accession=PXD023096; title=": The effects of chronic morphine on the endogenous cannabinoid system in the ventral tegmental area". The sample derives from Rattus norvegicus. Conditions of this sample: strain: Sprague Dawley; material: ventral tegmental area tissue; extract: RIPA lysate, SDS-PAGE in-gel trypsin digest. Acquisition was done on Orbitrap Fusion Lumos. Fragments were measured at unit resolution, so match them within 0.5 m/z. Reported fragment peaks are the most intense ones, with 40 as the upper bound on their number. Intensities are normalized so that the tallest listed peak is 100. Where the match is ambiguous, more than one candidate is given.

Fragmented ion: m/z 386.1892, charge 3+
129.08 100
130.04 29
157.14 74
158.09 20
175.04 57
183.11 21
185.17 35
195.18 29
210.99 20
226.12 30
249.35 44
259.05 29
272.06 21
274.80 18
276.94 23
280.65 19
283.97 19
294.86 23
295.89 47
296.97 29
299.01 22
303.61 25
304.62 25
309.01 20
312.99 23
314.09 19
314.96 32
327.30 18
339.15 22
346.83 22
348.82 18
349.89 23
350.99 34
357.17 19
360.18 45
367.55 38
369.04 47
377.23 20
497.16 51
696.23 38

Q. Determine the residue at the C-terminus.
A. It is arginine (R).

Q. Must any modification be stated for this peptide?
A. Yes, the following: oxidation on M4.

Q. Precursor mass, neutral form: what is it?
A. Mass (neutral) 1155.546 Da, computed as (m/z − 1.00728) × 3.

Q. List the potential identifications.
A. AIEM[Oxidation]AQHGQR
Confidence: secure, 99%
Competing matches: none

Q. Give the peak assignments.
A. 157.14 [a2 or y1-H2O] | 175.04 [y1] | 185.17 [b2] | 249.35 [y4++] | 312.99 [y5++] | 348.82 [y6++] | 360.18 [y3] | 497.16 [y4] | 696.23 [y6]

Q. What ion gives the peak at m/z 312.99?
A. m/z 312.99 corresponds to y5++, i.e. the last 5 residues (QHGQR), charge 2+.